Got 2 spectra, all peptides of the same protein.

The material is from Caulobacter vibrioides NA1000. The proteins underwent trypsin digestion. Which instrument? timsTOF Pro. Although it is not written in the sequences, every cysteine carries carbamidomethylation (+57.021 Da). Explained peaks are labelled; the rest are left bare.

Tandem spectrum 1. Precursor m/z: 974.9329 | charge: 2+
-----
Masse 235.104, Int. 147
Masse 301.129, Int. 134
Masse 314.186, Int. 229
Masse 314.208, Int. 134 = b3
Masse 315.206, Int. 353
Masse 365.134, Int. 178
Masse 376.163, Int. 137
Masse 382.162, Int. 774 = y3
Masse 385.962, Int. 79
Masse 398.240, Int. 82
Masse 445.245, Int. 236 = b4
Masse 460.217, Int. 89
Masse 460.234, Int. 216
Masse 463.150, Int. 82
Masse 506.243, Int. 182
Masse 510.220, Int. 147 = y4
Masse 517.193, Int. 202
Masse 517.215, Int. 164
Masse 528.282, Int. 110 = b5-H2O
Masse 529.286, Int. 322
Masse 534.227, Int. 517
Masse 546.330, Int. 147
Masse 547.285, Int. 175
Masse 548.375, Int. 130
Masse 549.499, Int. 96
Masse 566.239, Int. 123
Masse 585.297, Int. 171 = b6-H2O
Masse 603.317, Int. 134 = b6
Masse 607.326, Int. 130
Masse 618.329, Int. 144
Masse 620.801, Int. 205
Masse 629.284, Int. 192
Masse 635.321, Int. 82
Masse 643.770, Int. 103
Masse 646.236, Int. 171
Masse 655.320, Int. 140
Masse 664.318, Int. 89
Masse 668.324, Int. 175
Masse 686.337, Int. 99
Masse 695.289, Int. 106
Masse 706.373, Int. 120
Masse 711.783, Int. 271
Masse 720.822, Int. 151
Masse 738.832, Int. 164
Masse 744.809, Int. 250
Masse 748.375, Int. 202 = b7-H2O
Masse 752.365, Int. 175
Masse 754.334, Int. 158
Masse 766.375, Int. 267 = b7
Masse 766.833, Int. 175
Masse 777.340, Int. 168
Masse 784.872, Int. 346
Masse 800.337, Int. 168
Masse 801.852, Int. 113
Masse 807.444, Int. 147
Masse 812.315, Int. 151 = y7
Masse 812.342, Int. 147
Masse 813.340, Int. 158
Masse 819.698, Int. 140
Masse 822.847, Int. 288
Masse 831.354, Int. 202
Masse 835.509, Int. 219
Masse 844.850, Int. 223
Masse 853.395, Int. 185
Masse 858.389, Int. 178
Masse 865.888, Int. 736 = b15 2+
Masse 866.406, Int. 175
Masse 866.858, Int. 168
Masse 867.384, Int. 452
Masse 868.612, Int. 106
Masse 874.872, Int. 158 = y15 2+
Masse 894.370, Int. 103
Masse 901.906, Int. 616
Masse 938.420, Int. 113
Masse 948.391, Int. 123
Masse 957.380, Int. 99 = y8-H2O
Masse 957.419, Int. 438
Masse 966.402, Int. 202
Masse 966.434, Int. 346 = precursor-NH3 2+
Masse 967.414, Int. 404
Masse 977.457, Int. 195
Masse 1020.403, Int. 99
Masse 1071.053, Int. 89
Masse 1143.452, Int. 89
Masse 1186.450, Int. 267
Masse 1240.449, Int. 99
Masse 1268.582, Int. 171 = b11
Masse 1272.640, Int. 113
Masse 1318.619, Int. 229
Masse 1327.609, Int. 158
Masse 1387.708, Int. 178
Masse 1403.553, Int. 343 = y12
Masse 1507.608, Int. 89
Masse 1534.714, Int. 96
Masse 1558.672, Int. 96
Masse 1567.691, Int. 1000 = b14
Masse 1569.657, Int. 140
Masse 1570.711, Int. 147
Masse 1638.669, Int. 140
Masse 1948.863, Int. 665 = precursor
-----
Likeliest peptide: SILMTGYAHYMGNQYAE
Confidence: 0.99
Other contenders: none

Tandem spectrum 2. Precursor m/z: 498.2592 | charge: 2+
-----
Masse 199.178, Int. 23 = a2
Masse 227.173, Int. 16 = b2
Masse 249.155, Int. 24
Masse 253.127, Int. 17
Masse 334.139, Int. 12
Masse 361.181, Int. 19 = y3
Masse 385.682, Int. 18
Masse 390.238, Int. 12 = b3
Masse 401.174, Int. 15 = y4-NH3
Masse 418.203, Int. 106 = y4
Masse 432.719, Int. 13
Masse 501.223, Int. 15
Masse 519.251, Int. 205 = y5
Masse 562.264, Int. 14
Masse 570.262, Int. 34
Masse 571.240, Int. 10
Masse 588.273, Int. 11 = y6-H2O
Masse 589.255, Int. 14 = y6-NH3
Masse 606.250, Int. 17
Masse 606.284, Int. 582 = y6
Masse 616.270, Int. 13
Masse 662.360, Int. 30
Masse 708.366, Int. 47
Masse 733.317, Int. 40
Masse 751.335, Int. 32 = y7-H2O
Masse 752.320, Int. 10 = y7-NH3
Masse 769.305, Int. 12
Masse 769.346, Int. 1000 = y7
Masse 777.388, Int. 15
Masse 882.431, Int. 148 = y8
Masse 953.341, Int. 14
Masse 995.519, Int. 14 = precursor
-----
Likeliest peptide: LLYSTGADR
Confidence: 0.99
Other contenders: none

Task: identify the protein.
Outer membrane protein assembly factor BamD (bamD, Q9A6U9).

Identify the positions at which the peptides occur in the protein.
LLYSTGADR (43-51), SILMTGYAHYMGNQYAE (80-96).

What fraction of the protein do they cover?
Residue count: 26 covered of 305 total (9%).